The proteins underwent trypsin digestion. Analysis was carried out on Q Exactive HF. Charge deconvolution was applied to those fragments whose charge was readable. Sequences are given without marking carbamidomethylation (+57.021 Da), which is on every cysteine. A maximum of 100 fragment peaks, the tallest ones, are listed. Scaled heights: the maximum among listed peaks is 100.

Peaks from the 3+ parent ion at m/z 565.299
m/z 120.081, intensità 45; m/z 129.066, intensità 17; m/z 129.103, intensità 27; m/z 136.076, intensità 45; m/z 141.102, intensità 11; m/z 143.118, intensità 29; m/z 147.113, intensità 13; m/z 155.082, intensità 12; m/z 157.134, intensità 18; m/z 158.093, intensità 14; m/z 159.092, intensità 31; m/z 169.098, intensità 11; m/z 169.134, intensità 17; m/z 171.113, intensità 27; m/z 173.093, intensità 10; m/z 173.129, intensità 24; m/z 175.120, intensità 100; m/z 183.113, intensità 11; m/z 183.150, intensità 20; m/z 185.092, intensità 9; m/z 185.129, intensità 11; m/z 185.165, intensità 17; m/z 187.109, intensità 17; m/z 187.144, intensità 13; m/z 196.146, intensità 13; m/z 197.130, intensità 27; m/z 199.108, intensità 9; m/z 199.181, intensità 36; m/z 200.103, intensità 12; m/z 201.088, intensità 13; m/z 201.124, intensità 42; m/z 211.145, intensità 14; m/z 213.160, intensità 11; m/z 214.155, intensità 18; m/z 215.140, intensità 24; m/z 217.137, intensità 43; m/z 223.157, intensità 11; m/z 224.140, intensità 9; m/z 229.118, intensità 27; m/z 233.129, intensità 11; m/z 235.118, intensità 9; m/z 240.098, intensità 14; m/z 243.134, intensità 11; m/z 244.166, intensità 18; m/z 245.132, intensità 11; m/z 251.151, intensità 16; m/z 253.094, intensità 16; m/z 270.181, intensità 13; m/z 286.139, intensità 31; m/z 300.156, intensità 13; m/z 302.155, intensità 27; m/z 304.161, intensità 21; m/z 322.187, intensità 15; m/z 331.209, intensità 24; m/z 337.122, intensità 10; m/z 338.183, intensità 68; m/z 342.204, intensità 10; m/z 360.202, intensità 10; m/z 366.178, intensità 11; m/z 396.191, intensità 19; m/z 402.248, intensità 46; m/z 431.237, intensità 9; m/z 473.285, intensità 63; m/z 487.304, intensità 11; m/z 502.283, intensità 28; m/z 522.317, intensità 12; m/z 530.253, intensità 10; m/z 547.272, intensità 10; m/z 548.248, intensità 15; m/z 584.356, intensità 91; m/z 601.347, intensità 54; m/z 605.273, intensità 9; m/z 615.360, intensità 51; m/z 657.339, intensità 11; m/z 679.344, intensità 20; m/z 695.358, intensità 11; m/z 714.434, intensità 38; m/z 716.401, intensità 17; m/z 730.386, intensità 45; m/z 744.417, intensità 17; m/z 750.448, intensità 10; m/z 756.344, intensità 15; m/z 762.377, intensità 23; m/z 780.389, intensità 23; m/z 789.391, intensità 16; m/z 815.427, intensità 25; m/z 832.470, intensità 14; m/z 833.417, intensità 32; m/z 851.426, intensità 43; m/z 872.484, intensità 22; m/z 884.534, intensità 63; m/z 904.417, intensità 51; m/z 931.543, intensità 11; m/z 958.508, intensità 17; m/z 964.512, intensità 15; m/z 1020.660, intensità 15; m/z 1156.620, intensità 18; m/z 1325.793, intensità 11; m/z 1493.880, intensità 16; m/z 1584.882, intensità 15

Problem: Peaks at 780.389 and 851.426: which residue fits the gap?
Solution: The peaks are 71.037 apart, matching alanine (A) with residue mass 71.037.

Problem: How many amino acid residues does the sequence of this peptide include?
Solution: Residues: 16.

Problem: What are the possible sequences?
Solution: AELHDLTALEQAAGVR (confidence 0.99)

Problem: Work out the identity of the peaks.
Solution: 175.120 = y1; 473.285 = y5; 601.347 = y6; 402.248 = y4; 730.386 = y7; 851.426 = b8; 833.417 = b8-H2O; 331.209 = y3; 762.377 = b7-H2O; 780.389 = b7; 679.344 = b6; 548.248 = b5-H2O; 964.512 = b9; 158.093 = y1-NH3; 201.088 = b2; 200.103 = internal AAG; 366.178 = internal LHD; 173.093 = a2

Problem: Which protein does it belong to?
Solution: 6-aminohexanoate-cyclic-dimer hydrolase (nylA1, A0ABY3ZB06), residues 2 to 17.

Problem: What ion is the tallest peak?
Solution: m/z 175.120 = y1; the last residue (R), charge 1+.

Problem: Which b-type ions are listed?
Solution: b2, b6, b7, b8 and b9.